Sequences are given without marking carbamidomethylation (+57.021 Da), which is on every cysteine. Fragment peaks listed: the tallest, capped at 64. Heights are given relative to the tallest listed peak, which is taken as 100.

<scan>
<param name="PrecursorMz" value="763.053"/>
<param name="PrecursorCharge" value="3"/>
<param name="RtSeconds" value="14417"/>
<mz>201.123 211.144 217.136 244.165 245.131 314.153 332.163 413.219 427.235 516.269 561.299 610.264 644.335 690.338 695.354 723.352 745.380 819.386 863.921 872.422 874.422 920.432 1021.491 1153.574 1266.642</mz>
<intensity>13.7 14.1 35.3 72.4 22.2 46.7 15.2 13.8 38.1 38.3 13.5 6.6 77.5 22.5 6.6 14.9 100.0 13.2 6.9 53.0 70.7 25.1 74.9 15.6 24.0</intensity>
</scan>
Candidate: MLSIVPLMN[-17.0265]GGGLFETGAGGSAPK (confidence 0.35)
Measured neutral mass: 2286.137 Da
Fragment annotation:
* 745.38 = y9
* 644.34 = y8
* 1021.49 = y11
* 244.17 = y2
* 874.42 = y10
* 872.42 = y19++
* 314.15 = b3-H2O
* 516.27 = y6
* 427.24 = b4-H2O
* 217.14 = a2
* 1266.64 = b13
* 245.13 = b2
* 1153.57 = b12
* 332.16 = b3
* 211.14 = int(PL)
* 201.12 = int(LS)

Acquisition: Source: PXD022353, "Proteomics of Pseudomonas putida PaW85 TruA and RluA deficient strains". Sample organism: Pseudomonas putida KT2440. Digestion of the proteins employed trypsin. Source instrument: LTQ Orbitrap XL.